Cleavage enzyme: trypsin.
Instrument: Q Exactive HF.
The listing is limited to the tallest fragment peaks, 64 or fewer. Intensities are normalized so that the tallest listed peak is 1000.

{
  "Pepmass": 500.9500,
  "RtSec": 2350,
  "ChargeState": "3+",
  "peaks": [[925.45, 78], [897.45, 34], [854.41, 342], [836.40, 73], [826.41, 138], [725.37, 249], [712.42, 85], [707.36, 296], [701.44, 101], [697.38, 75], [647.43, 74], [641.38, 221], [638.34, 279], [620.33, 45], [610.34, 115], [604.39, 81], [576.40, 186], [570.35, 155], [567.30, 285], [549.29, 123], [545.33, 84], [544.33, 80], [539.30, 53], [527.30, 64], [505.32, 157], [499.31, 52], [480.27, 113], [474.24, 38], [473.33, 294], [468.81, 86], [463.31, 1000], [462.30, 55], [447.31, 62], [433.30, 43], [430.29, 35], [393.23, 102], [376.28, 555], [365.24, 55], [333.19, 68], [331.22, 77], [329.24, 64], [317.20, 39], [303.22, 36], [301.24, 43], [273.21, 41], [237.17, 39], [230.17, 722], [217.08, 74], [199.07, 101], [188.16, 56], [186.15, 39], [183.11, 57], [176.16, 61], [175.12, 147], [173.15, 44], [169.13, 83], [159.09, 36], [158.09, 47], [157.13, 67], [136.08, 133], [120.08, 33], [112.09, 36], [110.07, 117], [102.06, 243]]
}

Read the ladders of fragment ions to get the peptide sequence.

A neutral mass of 1499.828 Da follows from the precursor at m/z 500.9500 with charge 3+.

The y-ion series, read from the C-terminus, with a start of 19.018 (water plus a proton):
y1 376.28: +357.26 = K(+229.16)
y2 463.31: +87.03 = S
y3 576.40: +113.09 = L/I
y4 647.43: +71.03 = A
From the final y ion to the full peptide (MH+): 853.41 = a gap, left open

Start at 1.007 (a proton) and follow the b series from the N-terminus:
b1 393.23: +392.22 = Y with the terminal +229.16
b2 480.27: +87.04 = S
b3 567.30: +87.03 = S
b4 638.34: +71.04 = A
b5 725.37: +87.03 = S
b6 854.41: +129.04 = E
b7 925.45: +71.04 = A
Beyond the last b ion, up to the whole peptide (MH+, less water): 557.37 = a gap, left open

The matching sequence is (tmt)-YSSASEAISK(tmt), which has a calculated mass of 1499.824 Da. Note that the steps do not separate L from I.

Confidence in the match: high, 99%
Peak labels: y2+ at 463.31 | whole tag at 230.17 | y1+ at 376.28 | b6+ at 854.41 | b5-H2O+ at 707.36 | b3+ at 567.30 | b4+ at 638.34 | b5+ at 725.37 | imm. E at 102.06 | y3+ at 576.40 | a6+ at 826.41 | imm. Y at 136.08 | b3-H2O+ at 549.29 | a4+ at 610.34 | b2+ at 480.27 | b1+ at 393.23 | SE-H2O internal at 199.07 | b7+ at 925.45 | a5+ at 697.38 | y4+ at 647.43 | SE internal at 217.08 | b6-H2O+ at 836.40 | a1+ at 365.24 | a3+ at 539.30 | b4-H2O+ at 620.33 | a7+ at 897.45